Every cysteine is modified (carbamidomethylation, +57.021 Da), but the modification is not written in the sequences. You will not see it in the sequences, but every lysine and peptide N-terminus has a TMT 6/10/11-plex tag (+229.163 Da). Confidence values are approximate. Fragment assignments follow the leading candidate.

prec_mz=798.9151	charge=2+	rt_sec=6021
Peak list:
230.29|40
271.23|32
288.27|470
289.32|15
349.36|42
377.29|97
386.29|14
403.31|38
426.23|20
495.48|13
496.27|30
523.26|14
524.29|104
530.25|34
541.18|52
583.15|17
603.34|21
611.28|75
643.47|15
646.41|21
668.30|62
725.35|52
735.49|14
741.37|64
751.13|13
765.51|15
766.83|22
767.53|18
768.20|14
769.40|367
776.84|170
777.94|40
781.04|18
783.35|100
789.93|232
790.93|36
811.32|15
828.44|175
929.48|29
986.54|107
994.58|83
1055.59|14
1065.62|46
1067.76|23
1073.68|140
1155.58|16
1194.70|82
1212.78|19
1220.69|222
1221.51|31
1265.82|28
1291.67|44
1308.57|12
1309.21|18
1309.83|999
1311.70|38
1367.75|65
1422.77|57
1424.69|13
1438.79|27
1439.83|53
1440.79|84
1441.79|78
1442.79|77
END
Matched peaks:
288.27 → y(2)
403.31 → y(3)
603.34 → y(5)
828.44 → y(7)
929.48 → y(8)
986.54 → y(9)
1073.68 → y(10)
1220.69 → y(11)
377.29 → b(1)
524.29 → b(2)
611.28 → b(3)
668.30 → b(4)
769.40 → b(5)
994.58 → b(7)
1065.62 → b(8)
1194.70 → b(9)
1309.83 → b(10)
1422.77 → b(11)
271.23 → y(2)-NH3
1291.67 → b(10)-H2O
349.36 → a(1)
496.27 → a(2)
741.37 → a(5)
789.93 → prec-H2O++
1221.51 → y(11) M+1
Best match: FFSGTPQAEDLR (0.99)
Formula: C69[13C]4H110N17[15N]O22; Theoretical neutral mass: 1595.8147 Da; Mass error: +0.6 ppm; Matched intensity: 73%; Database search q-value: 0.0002; Taxon: Paratrimastix pyriformis; Precursor neutral mass: 1595.816 Da

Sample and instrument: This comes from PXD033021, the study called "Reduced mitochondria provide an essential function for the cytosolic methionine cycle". Sample: Paratrimastix pyriformis. Recorded for this sample: material: cells; tmt channels: differential centrifugation subcellular fractions (LOPIT). The digest was prepared with trypsin. Acquisition details: instrument Orbitrap Fusion, fragmentation CID. Low-resolution MS/MS; allow 0.5 m/z on fragment masses.